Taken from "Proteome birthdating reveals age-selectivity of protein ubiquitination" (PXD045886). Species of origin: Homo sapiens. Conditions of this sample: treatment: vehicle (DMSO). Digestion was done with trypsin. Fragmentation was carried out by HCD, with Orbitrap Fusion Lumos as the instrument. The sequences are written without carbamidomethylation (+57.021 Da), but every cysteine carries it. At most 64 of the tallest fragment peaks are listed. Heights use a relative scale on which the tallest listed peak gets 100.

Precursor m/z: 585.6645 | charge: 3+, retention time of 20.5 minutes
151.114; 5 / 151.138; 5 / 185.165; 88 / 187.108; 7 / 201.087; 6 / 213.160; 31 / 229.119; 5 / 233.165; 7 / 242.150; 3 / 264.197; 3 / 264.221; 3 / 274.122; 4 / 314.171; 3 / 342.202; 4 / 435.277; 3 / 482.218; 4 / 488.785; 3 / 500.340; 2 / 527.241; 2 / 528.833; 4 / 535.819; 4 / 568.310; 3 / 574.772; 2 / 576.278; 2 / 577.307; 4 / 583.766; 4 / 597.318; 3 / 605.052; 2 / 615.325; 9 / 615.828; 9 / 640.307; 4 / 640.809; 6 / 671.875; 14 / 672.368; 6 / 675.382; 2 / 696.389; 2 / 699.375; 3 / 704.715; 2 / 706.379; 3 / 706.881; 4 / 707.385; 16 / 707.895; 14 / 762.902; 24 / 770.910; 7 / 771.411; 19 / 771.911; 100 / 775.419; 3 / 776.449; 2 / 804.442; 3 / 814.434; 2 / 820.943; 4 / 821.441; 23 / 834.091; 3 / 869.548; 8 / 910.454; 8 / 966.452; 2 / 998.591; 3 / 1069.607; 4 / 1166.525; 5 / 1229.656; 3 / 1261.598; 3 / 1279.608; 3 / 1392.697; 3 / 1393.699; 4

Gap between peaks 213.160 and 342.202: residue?
The spacing comes out at 129.042. That corresponds to glutamate (E), residue mass 129.043.

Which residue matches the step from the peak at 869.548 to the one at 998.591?
Taking the difference yields 129.043, in agreement with glutamate (E), residue mass 129.043.

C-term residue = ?
The residue is lysine (K).

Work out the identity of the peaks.
y(1) 151.138; a(2) 185.165; EA internal 201.087; b(2) 213.160; VE internal 229.119; QI internal 242.150; y(2) 264.221; LC internal 274.122; EAL internal 314.171; b(3) 342.202; y(7)^2 435.277; b(10)^2 576.278; y(11)^2 671.875; y(13)-H2O^2 762.902; y(13)^2 771.911; y(14)^2 821.441; y(7) 869.548; y(8) 998.591; y(10) 1229.656

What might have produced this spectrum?
LVEALCAEHQINLIK(+4.03)
P(correct): 99%

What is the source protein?
Small ribosomal subunit protein eS12 (RPS12, P25398), residues 64 to 78.

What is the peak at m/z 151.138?
The ion at m/z 151.138 is y(1), corresponding to the last residue (K), charge 1+.

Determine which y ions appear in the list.
y1, y2, y7, y8, y10, y11, y13 and y14.